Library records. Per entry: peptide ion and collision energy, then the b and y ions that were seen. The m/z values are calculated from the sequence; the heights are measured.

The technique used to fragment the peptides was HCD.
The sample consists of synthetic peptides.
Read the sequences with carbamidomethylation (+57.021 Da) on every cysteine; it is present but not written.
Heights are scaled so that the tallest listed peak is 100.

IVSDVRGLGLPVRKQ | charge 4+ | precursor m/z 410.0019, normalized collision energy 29
147.0764 4 y(1)
213.1598 10 b(2)
314.2005 78 y(5)++
370.7425 2 y(6)++
408.2629 18 y(11)+++
431.2725 6 y(3)
475.6159 22 y(13)+++
484.3060 4 y(9)++
508.6387 10 y(14)+++
530.3409 14 y(4)
562.3566 1 y(10)++
611.8907 22 y(11)++
627.3937 100 y(5)
669.4042 15 y(12)++
712.9202 40 y(13)++
797.4992 2 y(7)
897.5153 8 b(9)

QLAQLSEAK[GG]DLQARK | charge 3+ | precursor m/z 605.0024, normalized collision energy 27
147.1128 4 y(1)
242.1499 12 b(2)
308.2005 4 y(5)++
313.1870 17 b(3)
365.7140 3 y(6)++
374.2510 6 y(3)
486.7829 6 y(7)++
502.3096 11 y(4)
522.3015 15 y(8)++
586.8228 10 y(9)++
615.3937 9 y(5)
630.3387 78 y(10)++
686.8808 95 y(11)++
730.4206 17 y(6)
750.9101 27 y(12)++
786.4286 100 y(13)++
842.9706 10 y(14)++
972.5585 5 y(7)
1043.5956 5 y(8)
1172.6382 3 y(9)
1259.6703 3 y(10)

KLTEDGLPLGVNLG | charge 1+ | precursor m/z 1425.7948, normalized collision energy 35
189.1234 1 y(2)
242.1863 5 b(2)
303.1663 4 y(3)
343.2340 4 b(3)
459.2562 2 y(5)
472.2766 6 b(4)
572.3402 2 y(6)
587.3035 16 b(5)
644.3250 9 b(6)
669.3930 100 y(7)
757.4091 76 b(7)
782.4771 4 y(8)
839.4985 2 y(9)
854.4618 11 b(8)
967.5459 18 b(9)
1024.5674 9 b(10)
1123.6357 19 b(11)
1237.6787 6 b(12)
1350.7627 5 b(13)

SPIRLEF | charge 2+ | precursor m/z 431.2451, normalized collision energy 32
166.0863 45 y(1)
185.0921 15 b(2)
227.6423 4 b(4)++
298.1761 1 b(3)
348.7056 2 b(6)++
387.7291 51 y(6)++
454.2773 18 b(4)
564.3140 41 y(4)
567.3613 7 b(5)
677.3981 100 y(5)
696.4039 22 b(6)
774.4509 32 y(6)

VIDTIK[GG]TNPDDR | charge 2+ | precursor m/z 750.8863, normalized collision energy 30
175.1190 12 y(1)
213.1598 24 b(2)
290.1459 29 y(2)
328.1867 17 b(3)
405.1729 3 y(3)
429.2344 31 b(4)
443.2556 3 b(7)++
480.2307 14 y(7)++
502.2256 37 y(4)
536.7727 10 y(8)++
542.3184 7 b(5)
587.2966 11 y(9)++
616.2686 34 y(5)
644.8101 17 y(10)++
701.3521 7 y(11)++
717.3162 82 y(6)
784.4564 7 b(6)
885.5040 4 b(7)
959.4541 100 y(7)
999.5469 4 b(8)
1072.5382 23 y(8)
1173.5858 21 y(9)
1211.6266 1 b(10)
1288.6128 45 y(10)
1401.6969 2 y(11)